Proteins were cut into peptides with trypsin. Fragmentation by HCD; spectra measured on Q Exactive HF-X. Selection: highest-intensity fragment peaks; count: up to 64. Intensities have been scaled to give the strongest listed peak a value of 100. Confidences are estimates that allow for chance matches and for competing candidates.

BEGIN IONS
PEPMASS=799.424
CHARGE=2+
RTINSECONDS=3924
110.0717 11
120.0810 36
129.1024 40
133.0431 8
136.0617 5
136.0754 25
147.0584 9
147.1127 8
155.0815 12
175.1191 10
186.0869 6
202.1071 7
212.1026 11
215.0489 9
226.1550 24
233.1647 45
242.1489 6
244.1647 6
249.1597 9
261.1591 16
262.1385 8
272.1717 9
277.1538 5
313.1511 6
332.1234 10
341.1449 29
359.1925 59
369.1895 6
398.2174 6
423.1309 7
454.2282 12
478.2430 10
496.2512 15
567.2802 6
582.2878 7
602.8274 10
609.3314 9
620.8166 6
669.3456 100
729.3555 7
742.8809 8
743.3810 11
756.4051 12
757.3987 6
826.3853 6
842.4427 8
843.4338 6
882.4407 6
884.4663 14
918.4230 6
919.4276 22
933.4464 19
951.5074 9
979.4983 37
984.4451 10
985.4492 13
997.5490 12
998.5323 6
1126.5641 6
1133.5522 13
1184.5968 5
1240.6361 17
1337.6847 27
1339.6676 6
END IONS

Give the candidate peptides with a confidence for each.
#1 IFPGGEIQFLHPKD 99%

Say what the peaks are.
- y2, 262.1385
- y3, 359.1925
- y4, 496.2512
- y5, 609.3314
- y6, 756.4051
- y7, 884.4663
- y8, 997.5490
- y11, 1240.6361
- y11 2+, 620.8166
- y12, 1337.6847
- y12 2+, 669.3456
- y13 2+, 742.8809
- b2, 261.1591
- b8, 842.4427
- y4-H2O, 478.2430
- a2, 233.1647
- internal-PG, 155.0815
- internal-PGG, 212.1026
- internal-PK, 226.1550
- internal-IQ, 242.1489
- internal-PGGE, 341.1449
- internal-FLH, 398.2174
- internal-PGGEI, 454.2282
- internal-PGGEIQ, 582.2878
- imm H, 110.0717
- imm F, 120.0810
- y13 2+ 13C, 743.3810

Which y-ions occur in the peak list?
y2, y3, y4, y5, y6, y7, y8, y11, y12 and y13.

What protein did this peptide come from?
Photosystem I reaction center subunit II (psaD, D1J785), residues 86 to 99.